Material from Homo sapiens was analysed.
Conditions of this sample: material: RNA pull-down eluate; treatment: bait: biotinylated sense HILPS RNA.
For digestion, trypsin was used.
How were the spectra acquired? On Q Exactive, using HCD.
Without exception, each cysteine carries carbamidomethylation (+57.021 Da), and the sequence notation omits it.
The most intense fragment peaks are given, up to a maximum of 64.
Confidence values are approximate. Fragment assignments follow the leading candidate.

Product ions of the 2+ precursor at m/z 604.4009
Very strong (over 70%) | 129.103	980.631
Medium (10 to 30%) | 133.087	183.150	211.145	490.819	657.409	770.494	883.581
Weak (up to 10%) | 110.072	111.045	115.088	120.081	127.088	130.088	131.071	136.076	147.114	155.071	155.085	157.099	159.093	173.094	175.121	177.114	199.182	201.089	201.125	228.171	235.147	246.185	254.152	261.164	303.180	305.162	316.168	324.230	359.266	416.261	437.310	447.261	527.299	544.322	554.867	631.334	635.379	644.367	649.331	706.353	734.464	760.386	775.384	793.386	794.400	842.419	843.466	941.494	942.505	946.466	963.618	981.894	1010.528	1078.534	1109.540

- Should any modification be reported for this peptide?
  No, there is none to report.

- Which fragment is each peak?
  980.631	y_8
770.494	y_6
490.819	y_8 2+
211.145	b_2-NH3
657.409	y_5
883.581	y_7
228.171	b_2
175.121	y_1
324.230	b_6-NH3 2+
544.322	y_4
554.867	y_9 2+
963.618	y_8-NH3
416.261	y_3
303.180	y_2
527.299	y_4-NH3

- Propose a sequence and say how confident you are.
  {"VKPLLLQLQR": "confident"}

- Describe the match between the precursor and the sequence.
  Compared with the calculated m/z (604.3979), the error amounts to +5.0 ppm.

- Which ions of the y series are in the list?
  y1, y2, y3, y4, y5, y6, y7, y8 and y9.

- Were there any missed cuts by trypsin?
  No missed sites.

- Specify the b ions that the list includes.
  b2.